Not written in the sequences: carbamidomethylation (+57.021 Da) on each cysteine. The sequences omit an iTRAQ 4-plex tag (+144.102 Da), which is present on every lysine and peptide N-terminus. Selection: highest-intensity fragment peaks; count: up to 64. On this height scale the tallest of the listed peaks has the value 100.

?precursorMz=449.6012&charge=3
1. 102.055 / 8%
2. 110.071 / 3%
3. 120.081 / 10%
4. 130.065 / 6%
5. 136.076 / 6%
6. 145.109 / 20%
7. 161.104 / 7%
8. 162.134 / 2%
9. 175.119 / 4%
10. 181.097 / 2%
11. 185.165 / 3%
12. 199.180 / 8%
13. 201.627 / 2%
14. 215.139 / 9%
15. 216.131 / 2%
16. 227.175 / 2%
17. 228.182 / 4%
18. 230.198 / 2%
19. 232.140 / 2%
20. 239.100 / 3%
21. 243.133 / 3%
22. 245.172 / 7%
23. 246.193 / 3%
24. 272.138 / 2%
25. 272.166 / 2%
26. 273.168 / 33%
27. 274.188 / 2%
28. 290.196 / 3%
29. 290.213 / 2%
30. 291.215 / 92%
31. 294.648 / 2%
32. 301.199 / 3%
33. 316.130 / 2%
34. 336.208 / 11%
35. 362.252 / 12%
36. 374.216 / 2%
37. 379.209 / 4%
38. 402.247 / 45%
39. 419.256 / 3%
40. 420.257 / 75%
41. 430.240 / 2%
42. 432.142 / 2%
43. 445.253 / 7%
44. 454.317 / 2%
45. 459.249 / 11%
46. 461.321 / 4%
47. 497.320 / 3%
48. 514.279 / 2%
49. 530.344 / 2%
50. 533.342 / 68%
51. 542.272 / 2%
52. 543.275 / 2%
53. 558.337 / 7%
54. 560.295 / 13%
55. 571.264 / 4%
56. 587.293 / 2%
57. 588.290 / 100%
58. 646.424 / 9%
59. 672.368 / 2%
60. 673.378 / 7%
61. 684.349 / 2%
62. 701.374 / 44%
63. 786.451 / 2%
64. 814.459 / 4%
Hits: {"QWELLLEK": 0.99}
Mods: only the fixed ones | Formula: C58[13C]6H103N13[15N]2O16 | Theoretical neutral mass: 1345.7849 Da | Precursor mass error: -2.3 ppm | Explained intensity: 80% | Protein match: Spectrin alpha chain, non-erythrocytic 1 (Sptan1, P16546) | Protein positions: 130-137 | Stretches of unproven order: none
Peaks accounted for: Imm-E at 102.055, whole tag at 145.109, int. LL-28 at 199.180, y2-18^2 at 201.627, int. EL-28 at 215.139, int. LL at 227.175, int. EL at 243.133, a1 at 245.172, b1 at 273.168, y1-17 at 274.188, y1 at 291.215, int. WE at 316.130, y2-18 at 402.247, y2 at 420.257, b2 at 459.249, y3 at 533.342, a3 at 560.295, b3-17 at 571.264, b3 at 588.290, y4 at 646.424, a4 at 673.378, b4-17 at 684.349, b4 at 701.374, b5 at 814.459

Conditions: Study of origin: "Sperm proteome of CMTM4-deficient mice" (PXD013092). In terms of species, the sample is from Mus musculus. Conditions of this sample: material: sperm; itraq mix: Cmtm4 knockout and wild type. The protease here was trypsin. Instrument for these spectra: Q Exactive.